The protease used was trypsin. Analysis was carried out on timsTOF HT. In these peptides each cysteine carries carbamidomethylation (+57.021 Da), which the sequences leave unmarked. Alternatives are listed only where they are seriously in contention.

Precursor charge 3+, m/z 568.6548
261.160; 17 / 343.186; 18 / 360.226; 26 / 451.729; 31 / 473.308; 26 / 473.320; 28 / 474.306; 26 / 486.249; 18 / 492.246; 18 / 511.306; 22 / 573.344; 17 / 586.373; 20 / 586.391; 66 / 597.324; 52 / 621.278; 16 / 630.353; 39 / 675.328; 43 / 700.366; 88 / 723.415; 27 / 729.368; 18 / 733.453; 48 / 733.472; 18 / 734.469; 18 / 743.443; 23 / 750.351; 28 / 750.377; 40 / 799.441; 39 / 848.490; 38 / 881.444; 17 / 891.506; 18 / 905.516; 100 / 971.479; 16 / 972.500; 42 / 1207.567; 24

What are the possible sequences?
MKPTLEVGDFILVNK
Estimated confidence: 99%
Lower-ranked matches: nothing close

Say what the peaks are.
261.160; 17 y2 / 343.186; 18 unknown / 360.226; 26 y3 / 451.729; 31 unknown / 473.308; 26 y4 / 473.320; 28 unknown / 474.306; 26 unknown / 486.249; 18 b9 2+ / 492.246; 18 unknown / 511.306; 22 unknown / 573.344; 17 unknown / 586.373; 20 unknown / 586.391; 66 y5 / 597.324; 52 PTLEVG internal / 621.278; 16 unknown / 630.353; 39 unknown / 675.328; 43 unknown / 700.366; 88 b6 / 723.415; 27 unknown / 729.368; 18 unknown / 733.453; 48 y6 / 733.472; 18 unknown / 734.469; 18 unknown / 743.443; 23 unknown / 750.351; 28 unknown / 750.377; 40 unknown / 799.441; 39 b7 / 848.490; 38 y7 / 881.444; 17 unknown / 891.506; 18 unknown / 905.516; 100 y8 / 971.479; 16 b9 / 972.500; 42 unknown / 1207.567; 24 unknown

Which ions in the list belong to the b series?
b6, b7 and b9.

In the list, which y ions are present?
y2, y3, y4, y5, y6, y7 and y8.

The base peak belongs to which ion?
The ion y8 gives the peak at m/z 905.516; it corresponds to the last 8 residues (GDFILVNK), charge 1+.